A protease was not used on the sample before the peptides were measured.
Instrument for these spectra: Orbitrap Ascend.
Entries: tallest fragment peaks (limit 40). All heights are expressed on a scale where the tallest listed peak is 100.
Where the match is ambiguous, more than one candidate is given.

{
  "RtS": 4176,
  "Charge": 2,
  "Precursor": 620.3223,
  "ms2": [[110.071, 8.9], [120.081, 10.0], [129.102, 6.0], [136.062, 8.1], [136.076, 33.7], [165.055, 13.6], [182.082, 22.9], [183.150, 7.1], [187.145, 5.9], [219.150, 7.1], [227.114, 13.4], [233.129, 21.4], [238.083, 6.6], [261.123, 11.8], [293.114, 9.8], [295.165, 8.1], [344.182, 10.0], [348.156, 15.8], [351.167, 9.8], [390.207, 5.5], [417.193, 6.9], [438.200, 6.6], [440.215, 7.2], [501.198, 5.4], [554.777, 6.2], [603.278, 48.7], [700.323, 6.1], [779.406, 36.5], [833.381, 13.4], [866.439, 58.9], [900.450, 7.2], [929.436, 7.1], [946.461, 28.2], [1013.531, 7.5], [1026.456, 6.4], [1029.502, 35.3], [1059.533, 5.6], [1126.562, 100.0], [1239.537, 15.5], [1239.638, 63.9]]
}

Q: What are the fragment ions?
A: 227.114 = y2 +HA, 779.406 = y7, 390.207 = y7^2+, 866.439 = y8 +S, 1029.502 = y9 +Y, 1126.562 = y10 +P, 900.450 = b8, 1013.531 = b9 +I, 554.777 = y10-18^2+, 183.150 = a2, 1239.638 = p, 233.129 = PY-28 internal, 261.123 = PY internal, 348.156 = PYS internal, 440.215 = PDVQ internal, 110.071 = Imm-H, 136.076 = Imm-Y

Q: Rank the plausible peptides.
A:
- IPYSPDVQIHA - 99%

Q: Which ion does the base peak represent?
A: That's y10 at m/z 1126.562, in other words the last 10 residues (PYSPDVQIHA), charge 1+.

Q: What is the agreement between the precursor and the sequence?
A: The theoretical value, m/z 620.3220, yields a relative error of +0.4 ppm.

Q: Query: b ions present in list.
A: b8 and b9.

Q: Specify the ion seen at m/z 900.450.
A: Ion b8 is the peak at m/z 900.450: the first 8 residues (IPYSPDVQ), charge 1+.